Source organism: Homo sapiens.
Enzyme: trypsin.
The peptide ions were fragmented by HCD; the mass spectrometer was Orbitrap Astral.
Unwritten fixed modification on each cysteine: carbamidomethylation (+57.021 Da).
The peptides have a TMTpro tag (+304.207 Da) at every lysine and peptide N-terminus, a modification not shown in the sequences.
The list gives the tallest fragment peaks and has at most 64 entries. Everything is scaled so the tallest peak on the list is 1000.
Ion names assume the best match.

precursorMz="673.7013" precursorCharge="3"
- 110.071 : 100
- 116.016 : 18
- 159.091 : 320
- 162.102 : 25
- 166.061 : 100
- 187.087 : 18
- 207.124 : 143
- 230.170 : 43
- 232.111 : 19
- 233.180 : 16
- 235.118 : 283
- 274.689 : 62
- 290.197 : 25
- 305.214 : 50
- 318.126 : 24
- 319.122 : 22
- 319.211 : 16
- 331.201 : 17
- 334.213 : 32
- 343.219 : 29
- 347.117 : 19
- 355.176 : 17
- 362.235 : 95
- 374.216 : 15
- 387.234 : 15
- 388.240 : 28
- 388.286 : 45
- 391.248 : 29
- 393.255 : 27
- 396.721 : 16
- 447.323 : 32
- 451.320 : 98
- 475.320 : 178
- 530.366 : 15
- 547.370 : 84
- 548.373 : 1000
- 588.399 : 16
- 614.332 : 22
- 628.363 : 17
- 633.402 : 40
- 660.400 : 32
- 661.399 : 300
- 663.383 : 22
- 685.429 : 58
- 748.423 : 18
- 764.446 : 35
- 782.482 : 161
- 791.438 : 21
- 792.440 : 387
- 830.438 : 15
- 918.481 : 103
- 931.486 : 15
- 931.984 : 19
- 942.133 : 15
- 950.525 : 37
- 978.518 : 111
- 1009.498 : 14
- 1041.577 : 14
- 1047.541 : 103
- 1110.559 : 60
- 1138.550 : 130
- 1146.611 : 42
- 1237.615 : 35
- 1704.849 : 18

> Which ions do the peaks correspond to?
y1	451.32
y2	548.37
y2^2	274.69
y3	685.43
y3^2	343.22
y4	782.48
y6	1041.58
y7^2	614.33
b1	362.24
b2	475.32
b3	661.40
b4	792.44
b5	978.52
b6	1138.55
b7	1237.62
a2	447.32
a3	633.40
a4	764.45
a5	950.53
a6	1110.56
int PH-CO	207.12
int PH	235.12
int WM	318.13
int WC-CO	319.12
int WC	347.12
imm. H	110.07
imm. W	159.09
cleaved tag	305.21

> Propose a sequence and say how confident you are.
- GIWMWCVPHPK (prob. 0.99)

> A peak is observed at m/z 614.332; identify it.
The peak at m/z 614.332 is the ion y7^2, which here means the last 7 residues (WCVPHPK), charge 2+.

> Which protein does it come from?
Guanylate-binding protein 1 (GBP1, P32455), residues 77 to 87 (other genes whose proteins hold it: 2).